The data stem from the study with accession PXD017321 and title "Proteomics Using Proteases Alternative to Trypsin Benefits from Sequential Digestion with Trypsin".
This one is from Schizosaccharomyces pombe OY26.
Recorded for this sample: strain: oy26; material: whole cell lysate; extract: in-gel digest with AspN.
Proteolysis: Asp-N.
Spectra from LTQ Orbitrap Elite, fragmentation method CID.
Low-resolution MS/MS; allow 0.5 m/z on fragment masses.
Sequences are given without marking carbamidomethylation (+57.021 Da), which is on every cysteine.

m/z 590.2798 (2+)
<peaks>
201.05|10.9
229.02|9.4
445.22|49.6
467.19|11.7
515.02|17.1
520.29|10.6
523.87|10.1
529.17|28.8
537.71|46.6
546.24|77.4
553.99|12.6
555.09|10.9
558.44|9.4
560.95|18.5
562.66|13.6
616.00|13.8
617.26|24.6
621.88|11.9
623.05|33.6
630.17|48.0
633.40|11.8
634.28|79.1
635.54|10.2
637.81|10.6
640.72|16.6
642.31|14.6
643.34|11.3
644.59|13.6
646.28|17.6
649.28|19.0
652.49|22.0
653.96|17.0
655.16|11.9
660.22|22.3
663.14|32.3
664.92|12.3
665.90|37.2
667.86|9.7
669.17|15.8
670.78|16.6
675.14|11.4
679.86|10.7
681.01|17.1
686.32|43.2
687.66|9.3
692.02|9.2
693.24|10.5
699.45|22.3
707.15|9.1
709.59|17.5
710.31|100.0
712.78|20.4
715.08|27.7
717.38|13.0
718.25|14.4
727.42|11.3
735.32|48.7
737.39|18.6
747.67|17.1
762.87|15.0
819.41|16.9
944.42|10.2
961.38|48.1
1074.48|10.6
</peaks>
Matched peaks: 634.28 -> b5+ | 546.24 -> y5+ | 445.22 -> y4+ | 735.32 -> b6+ | 961.38 -> b8+ | 617.26 -> b5-NH3+ | 718.25 -> b6-NH3+ | 717.38 -> b6-H2O+ | 201.05 -> a2+ or y2-H2O+ | 1074.48 -> b9+ | 944.42 -> b8-NH3+ | 229.02 -> b2+
Peptide: DLYNQTPEIS
Reliability: very strong, 98%
Molecular formula: C51H78N12O20
Monoisotopic mass: 1178.5455 Da
Precursor error: -0.4 ppm
Intensity explained: 28%
Bonds covered: 5 of 9
Protein: Protein transport protein sec24 (sec24, Q9UUI5)
Organism: Schizosaccharomyces pombe
Residues the ladder does not order: D1-L2, Y3-Q5, P7-E8